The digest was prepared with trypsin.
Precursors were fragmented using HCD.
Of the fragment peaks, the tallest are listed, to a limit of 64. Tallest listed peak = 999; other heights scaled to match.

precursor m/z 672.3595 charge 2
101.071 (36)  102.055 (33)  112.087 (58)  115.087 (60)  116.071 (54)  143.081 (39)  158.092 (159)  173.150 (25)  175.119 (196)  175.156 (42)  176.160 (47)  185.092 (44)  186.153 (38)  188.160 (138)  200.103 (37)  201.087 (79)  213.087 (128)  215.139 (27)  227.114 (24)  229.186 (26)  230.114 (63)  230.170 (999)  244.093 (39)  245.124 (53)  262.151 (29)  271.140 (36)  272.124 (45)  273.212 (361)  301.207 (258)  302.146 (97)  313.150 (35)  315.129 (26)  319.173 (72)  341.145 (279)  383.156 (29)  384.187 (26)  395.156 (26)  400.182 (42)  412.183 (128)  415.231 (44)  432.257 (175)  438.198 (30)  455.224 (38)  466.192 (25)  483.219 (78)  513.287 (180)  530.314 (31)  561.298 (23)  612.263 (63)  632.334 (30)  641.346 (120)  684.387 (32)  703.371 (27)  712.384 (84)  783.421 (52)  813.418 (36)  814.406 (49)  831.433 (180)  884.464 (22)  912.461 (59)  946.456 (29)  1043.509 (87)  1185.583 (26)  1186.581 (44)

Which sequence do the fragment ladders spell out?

Precursor m/z 672.3595 at 2+ works out to 1342.704 Da neutral mass.

The y ions, taken from the C-terminus, build up from water plus a proton (19.018):
y1 175.119: +156.101 = R
y2 262.151: +87.032 = S
y3 319.173: +57.022 = G
y4 432.257: +113.084 = L/I
y5 561.298: +129.041 = E
y6 632.334: +71.036 = A
y7 703.371: +71.037 = A
y8 831.433: +128.062 = Q
y9 946.456: +115.023 = D
y10 1043.509: +97.053 = P
Whole peptide (MH+) minus the last y ion: 300.20 = A with the terminal +229.16

b-ion series, N-terminus onward, starting at 1.007 (a proton):
b1 301.207: +300.200 = A with the terminal +229.16
b3 513.287: +212.080 = a gap that fits D + P (order open)
b4 641.346: +128.059 = Q
b5 712.384: +71.038 = A
b6 783.421: +71.037 = A
b7 912.461: +129.040 = E

The peptide assignment is [+229.1629]-APDQAAEIGSR, for which the calculated mass is 1342.704 Da. The masses do not tell L from I, so that choice is not read from the ladders.

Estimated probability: 0.99
Annotated peaks: y1 175.119, y2 262.151, y3 319.173, y4 432.257, y5 561.298, y6 632.334, y7 703.371, y8 831.433, y9 946.456, y10 1043.509, b1 301.207, b3 513.287, b4 641.346, b5 712.384, b6 783.421, b7 912.461, y1-NH3 158.092, y2-NH3 245.124, y3-NH3 302.146, y4-NH3 415.231, y8-H2O 813.418, y8-NH3 814.406, a1 273.212, a5 684.387, a7 884.464, internal AA-CO 115.087, internal AA 143.081, internal PD-CO 185.092, internal QA 200.103, internal AE 201.087, internal PD 213.087, internal DQ 244.093, internal QAA 271.140, internal AAE 272.124, internal DQA 315.129, internal PDQ 341.145, internal QAAE 400.182, internal PDQA 412.183, internal PDQAA 483.219, internal PDQAAE 612.263, Q immonium 101.071, E immonium 102.055, R-NH3 immonium 112.087, whole tag 230.170